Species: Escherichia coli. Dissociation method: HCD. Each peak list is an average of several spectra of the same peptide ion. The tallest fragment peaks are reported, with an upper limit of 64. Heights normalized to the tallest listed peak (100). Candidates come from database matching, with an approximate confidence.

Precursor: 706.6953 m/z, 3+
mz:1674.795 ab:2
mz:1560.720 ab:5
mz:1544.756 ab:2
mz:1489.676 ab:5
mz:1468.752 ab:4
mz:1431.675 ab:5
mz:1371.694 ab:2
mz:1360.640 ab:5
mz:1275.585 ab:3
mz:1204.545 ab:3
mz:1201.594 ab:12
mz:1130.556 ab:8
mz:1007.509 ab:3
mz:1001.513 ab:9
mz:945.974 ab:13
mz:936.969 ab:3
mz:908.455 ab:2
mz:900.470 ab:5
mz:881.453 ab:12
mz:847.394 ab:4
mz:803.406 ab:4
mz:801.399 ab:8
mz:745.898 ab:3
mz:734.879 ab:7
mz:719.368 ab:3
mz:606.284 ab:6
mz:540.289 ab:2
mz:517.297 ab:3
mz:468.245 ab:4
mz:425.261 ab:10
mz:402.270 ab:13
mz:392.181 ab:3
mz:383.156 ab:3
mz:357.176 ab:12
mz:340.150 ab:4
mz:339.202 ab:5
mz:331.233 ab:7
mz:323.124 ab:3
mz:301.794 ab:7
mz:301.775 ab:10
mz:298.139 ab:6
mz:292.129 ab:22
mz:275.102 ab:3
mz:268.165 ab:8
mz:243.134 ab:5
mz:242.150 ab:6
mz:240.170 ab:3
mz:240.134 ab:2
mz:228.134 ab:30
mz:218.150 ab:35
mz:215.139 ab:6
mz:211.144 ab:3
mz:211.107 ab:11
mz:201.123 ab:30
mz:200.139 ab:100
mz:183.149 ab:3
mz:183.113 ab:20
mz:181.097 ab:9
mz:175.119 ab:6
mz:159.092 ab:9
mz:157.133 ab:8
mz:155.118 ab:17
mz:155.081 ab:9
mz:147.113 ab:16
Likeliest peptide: NLEGVDLEFRDEALDAIAK
ID confidence: almost certain
Intensity explained: 53% | Protein match: ATP-dependent Clp protease ATP-binding subunit ClpX (clpX, P0A6H1) | Taxon: Escherichia coli | Residues the ladder does not order: N1-L2, G4-V5, L7-L14
Peak identities: 200.14 -> a2 | 218.15 -> y2 | 201.12 -> y2-17 | 228.13 -> b2 | 147.11 -> y1 | 945.97 -> y17^2 | 402.27 -> y4 | 881.45 -> y16^2 | 357.18 -> b3 | 211.11 -> b2-17 | 801.40 -> b14^2 | 331.23 -> y3 | 215.14 -> internal LE-28 | 243.13 -> internal LE | 803.41 -> y14^2 | 340.15 -> b3-17 | 517.30 -> y5 | 936.97 -> y17-18^2 | 745.90 -> y13^2